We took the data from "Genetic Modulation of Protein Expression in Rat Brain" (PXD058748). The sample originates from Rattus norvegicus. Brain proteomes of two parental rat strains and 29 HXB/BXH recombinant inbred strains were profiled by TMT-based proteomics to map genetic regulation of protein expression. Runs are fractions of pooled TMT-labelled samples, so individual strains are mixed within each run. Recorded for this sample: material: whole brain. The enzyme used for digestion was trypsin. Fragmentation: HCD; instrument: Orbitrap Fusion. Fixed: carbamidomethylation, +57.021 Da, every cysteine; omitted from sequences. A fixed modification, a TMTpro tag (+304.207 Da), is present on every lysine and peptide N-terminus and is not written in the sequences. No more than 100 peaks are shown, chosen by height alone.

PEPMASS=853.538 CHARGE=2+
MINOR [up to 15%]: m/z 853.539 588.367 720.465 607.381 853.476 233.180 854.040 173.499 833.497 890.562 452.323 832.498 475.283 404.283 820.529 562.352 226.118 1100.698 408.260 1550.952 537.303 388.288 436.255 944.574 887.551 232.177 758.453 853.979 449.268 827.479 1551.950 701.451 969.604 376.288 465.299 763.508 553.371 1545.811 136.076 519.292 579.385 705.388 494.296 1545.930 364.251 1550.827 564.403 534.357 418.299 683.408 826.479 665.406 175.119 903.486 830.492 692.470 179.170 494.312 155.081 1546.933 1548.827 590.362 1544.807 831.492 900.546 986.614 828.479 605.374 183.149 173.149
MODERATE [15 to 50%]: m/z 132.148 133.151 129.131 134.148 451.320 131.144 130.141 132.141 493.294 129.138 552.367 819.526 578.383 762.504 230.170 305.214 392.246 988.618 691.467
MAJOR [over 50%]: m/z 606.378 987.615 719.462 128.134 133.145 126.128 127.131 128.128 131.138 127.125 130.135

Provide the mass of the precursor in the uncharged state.
Subtract 1.00728 from the m/z and multiply the result by 2: 1705.061 Da.

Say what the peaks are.
126.128 [tag reporter]; 127.125 [tag reporter]; 127.131 [tag reporter]; 128.128 [tag reporter]; 128.134 [tag reporter]; 129.131 [tag reporter]; 129.138 [tag reporter]; 130.135 [tag reporter]; 130.141 [tag reporter]; 131.138 [tag reporter]; 131.144 [tag reporter]; 132.141 [tag reporter]; 132.148 [tag reporter]; 133.145 [tag reporter]; 133.151 [tag reporter]; 134.148 [tag reporter]; 155.081 [int GP]; 226.118 [int PAG]; 305.214 [intact tag]; 364.251 [a1]; 392.246 [b1]; 436.255 [int PAGPI]; 451.320 [y1]; 452.323 [y1 isotope]; 465.299 [a2]; 475.283 [b2-H2O]; 493.294 [b2]; 494.296 [b2 isotope]; 494.312 [y7 2+]; 534.357 [y2-H2O]; 537.303 [int PAGPIT]; 552.367 [y2]; 553.371 [y2 isotope]; 578.383 [a3]; 579.385 [a3 isotope]; 588.367 [b3-H2O]; 606.378 [b3]; 607.381 [b3 isotope]; 691.467 [a4]; 692.470 [a4 isotope]; 701.451 [b4-H2O]; 719.462 [b4]; 720.465 [b4 isotope]; 762.504 [y4]; 763.508 [y4 isotope]; 819.526 [y5]; 820.529 [y5 isotope]; 853.539 [precursor 2+]; 854.040 [precursor 2+ isotope]; 887.551 [b6]; 890.562 [y6]; 944.574 [b7]; 969.604 [y7-H2O]; 987.615 [y7]; 988.618 [y7 isotope]; 1100.698 [y8]

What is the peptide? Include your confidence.
STLIPAGPITK, 0.99

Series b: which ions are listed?
b1, b2, b3, b4, b6 and b7.

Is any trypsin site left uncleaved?
The peptide contains none.

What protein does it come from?
Family with sequence similarity 117, member B (Fam117b, F1M8D5), residues 321 to 331.

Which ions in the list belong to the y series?
y1, y2, y4, y5, y6, y7 and y8.